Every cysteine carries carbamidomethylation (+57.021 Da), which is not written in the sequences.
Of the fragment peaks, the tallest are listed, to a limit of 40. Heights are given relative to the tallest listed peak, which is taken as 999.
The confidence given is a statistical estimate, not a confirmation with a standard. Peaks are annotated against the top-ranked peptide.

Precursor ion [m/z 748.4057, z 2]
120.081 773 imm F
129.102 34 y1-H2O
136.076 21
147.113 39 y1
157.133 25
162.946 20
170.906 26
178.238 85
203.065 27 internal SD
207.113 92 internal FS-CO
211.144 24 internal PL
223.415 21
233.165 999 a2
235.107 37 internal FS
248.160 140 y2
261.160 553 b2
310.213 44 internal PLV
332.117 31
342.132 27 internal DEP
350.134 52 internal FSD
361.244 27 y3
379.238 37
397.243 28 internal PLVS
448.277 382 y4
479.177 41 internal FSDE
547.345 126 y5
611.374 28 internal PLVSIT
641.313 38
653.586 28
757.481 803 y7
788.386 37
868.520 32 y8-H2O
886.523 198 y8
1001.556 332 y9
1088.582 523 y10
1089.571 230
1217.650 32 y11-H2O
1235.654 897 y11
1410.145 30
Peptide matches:
* FLFSDEPLVSITK 0.99
PTMs: none | Formula: C71H110N14O21 | Error: -0.1 ppm | Organism: Trichoplusia ni | Stretches of unproven order: F1-L2, P7-L8

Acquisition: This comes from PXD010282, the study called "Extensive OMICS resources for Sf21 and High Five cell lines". Species listed for the study: Spodoptera frugiperda and Trichoplusia ni. The sample: strain: High Five; material: cells; extract: tryptic peptides, high pH reversed-phase prefractionated; method: MaxQuant Andromeda peak list, HCD FTMS. enzyme=trypsin. Peaks come from MaxQuant's processed lists, in which most multiply charged fragments are given as 1+.